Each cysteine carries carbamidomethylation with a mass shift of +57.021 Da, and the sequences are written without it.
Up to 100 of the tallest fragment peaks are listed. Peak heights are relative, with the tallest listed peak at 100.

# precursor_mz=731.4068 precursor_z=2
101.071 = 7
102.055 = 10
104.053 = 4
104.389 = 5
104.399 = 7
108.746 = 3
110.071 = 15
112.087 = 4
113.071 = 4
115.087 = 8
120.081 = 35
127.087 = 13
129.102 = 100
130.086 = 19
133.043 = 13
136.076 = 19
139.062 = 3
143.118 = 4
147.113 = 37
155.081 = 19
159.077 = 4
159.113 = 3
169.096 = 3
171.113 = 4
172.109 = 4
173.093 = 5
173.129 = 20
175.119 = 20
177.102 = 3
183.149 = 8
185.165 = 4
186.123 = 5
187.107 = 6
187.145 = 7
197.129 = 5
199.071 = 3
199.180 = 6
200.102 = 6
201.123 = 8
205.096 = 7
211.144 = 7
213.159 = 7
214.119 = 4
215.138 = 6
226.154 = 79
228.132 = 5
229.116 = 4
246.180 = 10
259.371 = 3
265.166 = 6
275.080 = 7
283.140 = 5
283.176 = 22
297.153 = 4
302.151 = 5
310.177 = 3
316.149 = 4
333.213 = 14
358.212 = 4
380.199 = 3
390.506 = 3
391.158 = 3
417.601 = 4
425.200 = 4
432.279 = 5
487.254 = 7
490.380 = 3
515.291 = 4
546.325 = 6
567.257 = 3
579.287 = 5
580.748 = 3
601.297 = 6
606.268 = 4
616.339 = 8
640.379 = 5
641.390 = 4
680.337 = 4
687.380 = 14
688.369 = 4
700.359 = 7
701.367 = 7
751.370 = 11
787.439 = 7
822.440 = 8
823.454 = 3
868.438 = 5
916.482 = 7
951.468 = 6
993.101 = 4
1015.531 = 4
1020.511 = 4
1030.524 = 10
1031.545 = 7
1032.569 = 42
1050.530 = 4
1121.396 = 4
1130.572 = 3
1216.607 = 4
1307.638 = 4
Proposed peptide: FGPKPLFENVSVK - confident
Calculated monoisotopic mass: 1460.8028 Da | Mass error: -2.5 ppm | Intensity explained: 42% | Bond coverage: 10 of 12 | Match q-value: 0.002
Fragment ions: imm E at 102.055, imm F at 120.081, y(1)-H2O at 129.102, y(1)-NH3 at 130.086, y(1) at 147.113, a(2) at 177.102, b(2) at 205.096, y(2) at 246.180, int GPK at 283.176, b(3) at 302.151, y(3) at 333.213, int PLF at 358.212, int FEN at 391.158, y(4) at 432.279, int PLFE at 487.254, y(5) at 546.325, int PLFEN at 601.297, b(6) at 640.379, int PLFENV at 700.359, b(7) at 787.439, y(7) at 822.440, b(8) at 916.482, y(9)-NH3 at 1015.531, b(9) at 1030.524, y(9) at 1032.569

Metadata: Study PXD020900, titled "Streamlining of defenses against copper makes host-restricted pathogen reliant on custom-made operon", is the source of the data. The sample was sourced from Bordetella bronchiseptica. Cleaved with trypsin. Data were collected on Q Exactive.